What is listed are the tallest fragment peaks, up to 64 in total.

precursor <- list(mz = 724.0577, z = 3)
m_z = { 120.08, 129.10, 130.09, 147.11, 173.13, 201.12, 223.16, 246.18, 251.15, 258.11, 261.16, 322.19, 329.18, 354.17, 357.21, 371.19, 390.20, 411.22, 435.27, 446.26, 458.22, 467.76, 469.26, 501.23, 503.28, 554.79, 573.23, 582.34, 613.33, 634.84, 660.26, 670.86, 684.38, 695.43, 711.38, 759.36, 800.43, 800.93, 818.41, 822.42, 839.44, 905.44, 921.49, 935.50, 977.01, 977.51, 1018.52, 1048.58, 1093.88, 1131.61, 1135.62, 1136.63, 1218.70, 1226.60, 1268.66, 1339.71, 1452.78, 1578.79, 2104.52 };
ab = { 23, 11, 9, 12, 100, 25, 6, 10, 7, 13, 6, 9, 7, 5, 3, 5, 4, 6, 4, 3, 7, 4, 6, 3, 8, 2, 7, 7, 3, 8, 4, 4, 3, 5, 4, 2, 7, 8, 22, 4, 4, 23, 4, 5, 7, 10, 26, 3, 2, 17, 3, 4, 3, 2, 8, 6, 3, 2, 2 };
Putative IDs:
* SLQELFLAHILSPW[Dioxidation]GAEVK (prob. 90%)
Modified residues: dioxidation on W14; Elemental formula: C101H156N24O29; Calculated monoisotopic mass: 2169.1470 Da; Precursor error: +2.0 ppm; Matched intensity: 85%; Source protein: Poly [ADP-ribose] polymerase 1 (PARP1, P09874); Observed mass: 2169.151 Da
Fragment ions: 147.11 (y1); 246.18 (y2); 446.26 (y4); 503.28 (y5); 818.41 (y7); 905.44 (y8); 1018.52 (y9); 1131.61 (y10); 1268.66 (y11); 634.84 (y11^2+); 1339.71 (y12); 1452.78 (y13); 800.43 (y14^2+); 921.49 (y16^2+); 201.12 (b2); 329.18 (b3); 458.22 (b4); 129.10 (y1-H2O); 130.09 (y1-NH3); 357.21 (y3-H2O); 977.01 (y17-NH3^2+); 1135.62 (b10-NH3); 173.13 (a2); 223.16 (internal HI-CO); 251.15 (internal HI); 258.11 (internal QE); 261.16 (internal LF); 322.19 (internal LAH); 371.19 (internal LQE); 390.20 (internal ELF); 435.27 (internal LAHI); 469.26 (internal FLAH); 573.23 (internal PW[Dioxidation]GAE); 120.08 (imm. F); 800.93 (y14^2+ iso1); 977.51 (y17-NH3^2+ iso1); 1136.63 (b10-NH3 iso1)

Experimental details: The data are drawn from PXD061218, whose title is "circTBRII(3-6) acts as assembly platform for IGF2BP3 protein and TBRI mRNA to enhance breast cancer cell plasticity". Sample organism: Homo sapiens. Sample conditions: strain: MDA-MB-231; material: cell lysate; extract: RNA pull-down with biotinylated antisense probe, on-bead tryptic digest. The protease used was trypsin. Mass spectrometer Orbitrap Exploris 480, fragmentation HCD.